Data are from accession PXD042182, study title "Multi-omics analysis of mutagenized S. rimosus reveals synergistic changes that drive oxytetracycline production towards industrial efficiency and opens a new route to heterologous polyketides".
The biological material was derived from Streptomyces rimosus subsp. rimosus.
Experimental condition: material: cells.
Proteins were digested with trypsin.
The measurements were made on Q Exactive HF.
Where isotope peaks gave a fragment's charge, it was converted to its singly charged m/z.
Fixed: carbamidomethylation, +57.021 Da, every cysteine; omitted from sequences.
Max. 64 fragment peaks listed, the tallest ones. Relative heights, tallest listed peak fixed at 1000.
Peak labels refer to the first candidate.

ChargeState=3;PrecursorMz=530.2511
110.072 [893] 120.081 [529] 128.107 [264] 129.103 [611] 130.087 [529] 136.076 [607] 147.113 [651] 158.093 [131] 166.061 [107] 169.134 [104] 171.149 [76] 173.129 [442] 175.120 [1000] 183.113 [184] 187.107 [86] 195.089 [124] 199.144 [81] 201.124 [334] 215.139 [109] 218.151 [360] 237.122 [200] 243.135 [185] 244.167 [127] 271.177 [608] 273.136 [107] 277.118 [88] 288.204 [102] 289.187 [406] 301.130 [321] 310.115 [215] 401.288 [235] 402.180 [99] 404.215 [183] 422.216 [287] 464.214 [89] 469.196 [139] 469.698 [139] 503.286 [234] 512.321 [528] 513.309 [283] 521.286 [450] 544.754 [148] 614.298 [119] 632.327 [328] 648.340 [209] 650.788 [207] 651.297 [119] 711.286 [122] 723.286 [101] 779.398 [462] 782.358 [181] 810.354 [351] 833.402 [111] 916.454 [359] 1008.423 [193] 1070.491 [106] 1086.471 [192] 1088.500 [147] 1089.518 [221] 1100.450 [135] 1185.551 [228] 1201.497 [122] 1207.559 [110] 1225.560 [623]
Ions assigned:
ion	m/z
imm H	110.072
imm F	120.081
y1-H2O	129.103
y1-NH3	130.087
imm Y	136.076
y1	147.113
a2	173.129
b2-H2O	183.113
HG internal	195.089
b2	201.124
y2	218.151
y3-H2O	271.177
YH-CO internal	273.136
FE internal	277.118
y3	289.187
YH internal	301.130
HGN[Deamidated] internal	310.115
TYH internal	402.180
y4	404.215
y5	503.286
y10 2+	544.754
y6	632.327
b11 2+	650.788
y7	779.398
a7	782.358
b7	810.354
y8	916.454
y10-H2O	1070.491
b9	1086.471
y10	1088.500
b10	1185.551
y11-H2O	1207.559
y11	1225.560
Candidates, best first: {"VTYHGN[Deamidated]HFEVDAAK": "confident"}
Mods: deamidation on N6; Monoisotopic mass: 1587.7318 Da; Error: -0.2 ppm; Share of listed intensity explained: 64%; Bonds covered: 11 of 13; Protein: F420-dependent glucose-6-phosphate dehydrogenase (fgd2, A0ABY3YS27); Precursor neutral mass: 1587.731 Da; Order not shown by the fragments: V1-T2, G5-N6